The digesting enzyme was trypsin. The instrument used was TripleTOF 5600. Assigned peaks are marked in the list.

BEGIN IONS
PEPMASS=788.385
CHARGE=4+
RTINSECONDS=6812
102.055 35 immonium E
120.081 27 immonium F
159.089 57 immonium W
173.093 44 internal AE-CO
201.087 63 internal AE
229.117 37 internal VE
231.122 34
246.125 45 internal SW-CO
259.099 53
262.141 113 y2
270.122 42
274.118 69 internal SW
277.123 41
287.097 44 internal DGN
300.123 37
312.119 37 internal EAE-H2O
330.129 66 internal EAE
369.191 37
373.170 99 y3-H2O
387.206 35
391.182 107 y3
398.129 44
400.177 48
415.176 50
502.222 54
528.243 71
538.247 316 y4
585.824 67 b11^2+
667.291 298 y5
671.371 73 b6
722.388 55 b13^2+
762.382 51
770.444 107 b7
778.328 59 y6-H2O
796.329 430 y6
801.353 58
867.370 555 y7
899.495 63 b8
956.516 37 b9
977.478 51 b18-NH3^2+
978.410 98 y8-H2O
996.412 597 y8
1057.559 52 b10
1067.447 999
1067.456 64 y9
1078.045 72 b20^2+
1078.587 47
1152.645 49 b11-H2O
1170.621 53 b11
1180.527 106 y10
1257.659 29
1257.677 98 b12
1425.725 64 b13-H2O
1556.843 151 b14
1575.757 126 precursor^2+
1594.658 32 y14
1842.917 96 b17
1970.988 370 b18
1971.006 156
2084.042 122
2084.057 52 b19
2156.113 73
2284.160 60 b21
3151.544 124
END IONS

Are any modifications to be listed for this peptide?
None.

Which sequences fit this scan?
1. KKVEDAVEGTISWLDGNQLAEAEEFEDK (almost certain)